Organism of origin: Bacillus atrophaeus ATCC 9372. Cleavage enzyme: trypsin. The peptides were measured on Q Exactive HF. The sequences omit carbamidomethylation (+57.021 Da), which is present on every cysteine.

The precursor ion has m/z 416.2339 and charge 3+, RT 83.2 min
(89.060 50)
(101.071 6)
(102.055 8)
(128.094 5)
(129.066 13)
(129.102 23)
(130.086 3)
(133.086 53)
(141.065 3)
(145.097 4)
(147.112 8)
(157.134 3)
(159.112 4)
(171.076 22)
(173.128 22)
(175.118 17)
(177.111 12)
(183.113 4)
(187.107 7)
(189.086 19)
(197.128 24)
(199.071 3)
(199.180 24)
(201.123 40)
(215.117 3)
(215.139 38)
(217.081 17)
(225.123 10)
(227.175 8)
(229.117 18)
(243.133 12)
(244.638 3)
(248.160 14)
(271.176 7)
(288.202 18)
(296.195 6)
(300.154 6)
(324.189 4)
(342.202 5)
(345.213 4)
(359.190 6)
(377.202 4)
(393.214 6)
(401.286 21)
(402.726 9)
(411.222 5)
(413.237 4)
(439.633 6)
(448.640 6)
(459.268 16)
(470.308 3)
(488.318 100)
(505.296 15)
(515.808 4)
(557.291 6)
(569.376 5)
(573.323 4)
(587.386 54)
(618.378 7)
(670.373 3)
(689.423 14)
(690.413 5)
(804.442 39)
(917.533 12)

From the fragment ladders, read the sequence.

The 3+ precursor ion, m/z 416.2339, has neutral mass 1245.680 Da.

Start at 19.018 (water plus a proton) and follow the y series from the C-terminus:
y1 147.112: +128.094 = K
y2 248.160: +101.048 = T
y3 377.202: +129.042 = E
y4 505.296: +128.094 = K
y5 618.378: +113.082 = L/I
y6 689.423: +71.045 = A
y7 804.442: +115.019 = D
y8 917.533: +113.091 = L/I
From the last y ion to the whole peptide (MH+): 329.15 = a stretch that the mass alone does not identify

Result: [gap 329.15]LDALKETK, incomplete where a mass is shown. Mass does not tell L from I, so L stands for either.

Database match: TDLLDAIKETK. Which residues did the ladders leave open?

329.15: TDL, 329.159 by calculation
The whole peptide comes to 1245.682 Da, against 1245.680 measured.

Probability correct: 99%
What each peak is: 102.055 = E immonium | 129.102 = y1-H2O | 130.086 = y1-NH3 | 147.112 = y1 | 189.086 = a2 | 199.071 = b2-H2O | 217.081 = b2 | 244.638 = y4-NH3^2 | 248.160 = y2 | 300.154 = internal LDA | 345.213 = y6^2 | 359.190 = y3-H2O | 377.202 = y3 | 402.726 = y7^2 | 413.237 = internal LLDA | 459.268 = y8^2 | 505.296 = y4 | 515.808 = y9^2 | 573.323 = y10^2 | 618.378 = y5 | 689.423 = y6 | 804.442 = y7 | 917.533 = y8
Looks chimeric with: ELVSLLR/2 at m/z 415.26, with 175.118 = y1 | 243.133 = b2 | 288.202 = y2 | 342.202 = b3 | 401.286 = y3 | 488.318 = y4 | 587.386 = y5